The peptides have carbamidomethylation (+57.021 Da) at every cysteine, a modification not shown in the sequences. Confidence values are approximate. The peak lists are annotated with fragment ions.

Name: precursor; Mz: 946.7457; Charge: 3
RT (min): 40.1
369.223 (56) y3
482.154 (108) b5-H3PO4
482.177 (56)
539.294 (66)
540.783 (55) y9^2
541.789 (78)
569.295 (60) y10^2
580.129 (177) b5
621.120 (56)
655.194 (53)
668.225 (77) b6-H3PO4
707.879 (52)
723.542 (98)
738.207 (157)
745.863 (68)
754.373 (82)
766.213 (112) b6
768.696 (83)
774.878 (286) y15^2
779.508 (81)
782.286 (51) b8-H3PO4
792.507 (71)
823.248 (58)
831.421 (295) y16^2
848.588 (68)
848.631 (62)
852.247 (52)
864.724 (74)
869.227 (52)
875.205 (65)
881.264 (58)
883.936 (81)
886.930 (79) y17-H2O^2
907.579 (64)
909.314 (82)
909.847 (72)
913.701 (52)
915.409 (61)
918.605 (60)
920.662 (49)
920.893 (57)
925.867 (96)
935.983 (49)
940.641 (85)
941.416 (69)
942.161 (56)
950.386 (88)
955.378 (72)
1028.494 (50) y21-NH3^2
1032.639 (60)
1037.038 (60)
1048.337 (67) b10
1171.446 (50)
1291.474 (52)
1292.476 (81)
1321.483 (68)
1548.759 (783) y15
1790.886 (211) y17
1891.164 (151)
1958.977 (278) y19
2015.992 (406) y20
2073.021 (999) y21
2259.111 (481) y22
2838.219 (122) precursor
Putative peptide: [-17.0265]-QGS[+79.9663]DEWGGPAELGPGEAGPGWQDKPPR
Estimated confidence: 90%
Chemical formula: C121H173N34O44P | Calculated monoisotopic mass: 2837.2083 Da | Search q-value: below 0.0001 | Protein match: Protein Smaug homolog 2 (SAMD4B, Q5PRF9) | Organism: Homo sapiens | Measured neutral mass: 2837.215 Da

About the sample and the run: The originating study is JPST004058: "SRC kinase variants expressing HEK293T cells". The sample was taken from Homo sapiens. Recorded for this sample: strain: HEK293T; material: cell lysate; extract: TiO2 phosphopeptide enrichment. Digest: trypsin.